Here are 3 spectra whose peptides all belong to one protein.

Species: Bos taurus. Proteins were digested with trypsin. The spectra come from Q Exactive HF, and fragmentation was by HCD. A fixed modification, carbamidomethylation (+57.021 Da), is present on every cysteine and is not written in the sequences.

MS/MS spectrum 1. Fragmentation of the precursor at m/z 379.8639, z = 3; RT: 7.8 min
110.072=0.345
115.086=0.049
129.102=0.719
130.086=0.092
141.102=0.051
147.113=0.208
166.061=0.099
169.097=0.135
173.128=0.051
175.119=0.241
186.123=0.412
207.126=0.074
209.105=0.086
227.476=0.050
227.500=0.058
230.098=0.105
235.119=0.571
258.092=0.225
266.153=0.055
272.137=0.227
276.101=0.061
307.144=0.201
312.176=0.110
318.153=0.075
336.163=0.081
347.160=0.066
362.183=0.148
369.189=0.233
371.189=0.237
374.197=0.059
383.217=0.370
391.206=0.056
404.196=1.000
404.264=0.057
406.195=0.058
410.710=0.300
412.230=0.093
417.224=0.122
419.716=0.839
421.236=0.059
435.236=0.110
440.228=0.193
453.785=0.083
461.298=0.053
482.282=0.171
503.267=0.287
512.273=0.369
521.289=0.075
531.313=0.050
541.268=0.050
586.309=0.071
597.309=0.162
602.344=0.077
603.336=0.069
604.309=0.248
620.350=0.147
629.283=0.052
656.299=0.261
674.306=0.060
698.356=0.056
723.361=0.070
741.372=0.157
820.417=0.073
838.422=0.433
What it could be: {"RDPATDVAHR": "99%"}
Labelled peaks: 110.072 immonium H, 175.119 y1, 272.137 b2, 312.176 y2, 369.189 b3, 383.217 y3, 412.230 a4, 440.228 b4, 482.282 y4, 541.268 b5, 597.309 y5, 656.299 b6, 698.356 y6
Apparently also in the isolation window: IGKPHTVPCK, 3+, precursor 379.55. Ions: 147.113 y1, 307.144 y2, 404.196 y3, 503.267 y4, 604.309 y5, 741.372 y6, 838.422 y7

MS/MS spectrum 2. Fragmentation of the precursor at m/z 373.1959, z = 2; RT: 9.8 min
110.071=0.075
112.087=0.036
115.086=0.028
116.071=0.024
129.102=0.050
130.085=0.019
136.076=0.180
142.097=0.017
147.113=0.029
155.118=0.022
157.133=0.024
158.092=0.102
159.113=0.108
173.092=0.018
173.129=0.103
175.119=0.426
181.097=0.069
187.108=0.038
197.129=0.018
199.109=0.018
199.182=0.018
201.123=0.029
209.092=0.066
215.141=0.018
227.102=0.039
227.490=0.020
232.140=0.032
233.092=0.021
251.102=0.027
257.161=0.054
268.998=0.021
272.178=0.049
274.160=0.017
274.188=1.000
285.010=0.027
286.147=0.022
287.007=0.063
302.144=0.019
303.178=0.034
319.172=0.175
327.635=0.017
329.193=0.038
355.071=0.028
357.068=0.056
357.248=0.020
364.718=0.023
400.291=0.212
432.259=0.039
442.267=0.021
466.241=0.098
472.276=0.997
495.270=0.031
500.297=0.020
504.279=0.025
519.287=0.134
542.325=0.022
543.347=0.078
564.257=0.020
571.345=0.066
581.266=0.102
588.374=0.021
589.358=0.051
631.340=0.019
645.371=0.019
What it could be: {"EPSISGR": "95%"}
Labelled peaks: 112.087 immonium R-17, 158.092 y1-17, 175.119 y1, 199.109 a2, 209.092 b2-18, 227.102 b2, 232.140 y2, 302.144 y3-17, 319.172 y3, 432.259 y4, 519.287 y5

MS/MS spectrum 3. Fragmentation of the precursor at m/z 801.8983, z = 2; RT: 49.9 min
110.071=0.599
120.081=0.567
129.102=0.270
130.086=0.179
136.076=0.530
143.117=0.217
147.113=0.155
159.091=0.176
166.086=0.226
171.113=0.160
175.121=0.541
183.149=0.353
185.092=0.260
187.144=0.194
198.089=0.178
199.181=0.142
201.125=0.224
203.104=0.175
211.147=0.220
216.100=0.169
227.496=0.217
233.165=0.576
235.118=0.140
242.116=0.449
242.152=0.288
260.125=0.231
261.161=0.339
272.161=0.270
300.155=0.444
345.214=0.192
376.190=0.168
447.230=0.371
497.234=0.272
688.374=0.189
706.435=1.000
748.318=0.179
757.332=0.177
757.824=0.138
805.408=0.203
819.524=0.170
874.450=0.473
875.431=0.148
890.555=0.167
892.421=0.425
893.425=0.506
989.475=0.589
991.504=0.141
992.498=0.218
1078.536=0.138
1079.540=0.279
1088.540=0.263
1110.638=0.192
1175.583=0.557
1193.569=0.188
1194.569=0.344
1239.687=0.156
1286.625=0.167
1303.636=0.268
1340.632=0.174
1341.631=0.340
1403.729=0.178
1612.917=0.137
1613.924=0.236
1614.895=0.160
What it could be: {"[Acetyl]-SGLQSVDWQIASNR": "99%"}
Labelled peaks: 159.091 immonium W, 175.121 y1, 272.161 a3, 300.155 b3, 376.190 y3, 447.230 y4, 497.234 b5-18, 688.374 y6, 874.450 y7, 989.475 y8, 1088.540 y9, 1175.583 y10, 1286.625 y11-17, 1303.636 y11

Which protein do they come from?
Protein-glutamine gamma-glutamyltransferase E (TGM3, A6QP57).

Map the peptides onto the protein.
SGLQSVDWQIASNR (2-15), RDPATDVAHR (200-209), EPSISGR (478-484).

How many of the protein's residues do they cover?
4% coverage, from 31 of 691 residues.